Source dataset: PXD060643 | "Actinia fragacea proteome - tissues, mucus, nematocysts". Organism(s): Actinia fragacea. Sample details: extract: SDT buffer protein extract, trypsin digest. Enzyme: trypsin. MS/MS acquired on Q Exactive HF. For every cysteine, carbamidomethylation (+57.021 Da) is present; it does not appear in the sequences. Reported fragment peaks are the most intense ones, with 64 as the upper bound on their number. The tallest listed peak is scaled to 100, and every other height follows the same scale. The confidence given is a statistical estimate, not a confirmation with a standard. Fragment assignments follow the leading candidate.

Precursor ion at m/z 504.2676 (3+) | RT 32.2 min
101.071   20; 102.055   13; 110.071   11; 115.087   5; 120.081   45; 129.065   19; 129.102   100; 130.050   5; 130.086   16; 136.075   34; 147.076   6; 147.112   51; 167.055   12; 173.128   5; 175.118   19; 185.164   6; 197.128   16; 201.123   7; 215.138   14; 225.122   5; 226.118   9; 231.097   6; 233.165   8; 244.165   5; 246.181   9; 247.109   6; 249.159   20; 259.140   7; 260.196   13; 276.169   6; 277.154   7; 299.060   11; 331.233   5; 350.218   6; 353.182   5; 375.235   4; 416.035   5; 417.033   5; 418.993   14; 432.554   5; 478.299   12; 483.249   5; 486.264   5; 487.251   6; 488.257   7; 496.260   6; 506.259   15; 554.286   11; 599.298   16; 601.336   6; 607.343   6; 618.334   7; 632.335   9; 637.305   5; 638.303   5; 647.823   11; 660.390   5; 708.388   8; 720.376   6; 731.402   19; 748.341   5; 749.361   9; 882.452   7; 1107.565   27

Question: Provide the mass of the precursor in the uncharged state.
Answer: The calculation (m/z − 1.00728) × 3 returns 1509.781 Da.

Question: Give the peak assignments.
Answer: 101.071 (a2) | 102.055 (immonium E) | 120.081 (immonium F) | 129.065 (b2) | 129.102 (y1-H2O) | 130.086 (y1-NH3) | 147.112 (y1) | 260.196 (y2) | 331.233 (y3) | 478.299 (y4) | 554.286 (y10²⁺) | 607.343 (y5) | 618.334 (y11²⁺) | 708.388 (y6) | 720.376 (y13²⁺) | 882.452 (y8) | 1107.565 (y10)

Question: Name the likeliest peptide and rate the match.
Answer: AGFKPQSSTEFAIK, 99%

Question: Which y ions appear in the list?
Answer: y1, y2, y3, y4, y5, y6, y8, y10, y11 and y13.

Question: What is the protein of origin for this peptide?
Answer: Nuclear pore complex protein Nup214-like isoform X1 (LOC116300325, A0A6P8I8Y9, Actinia tenebrosa), residues 1502 to 1515.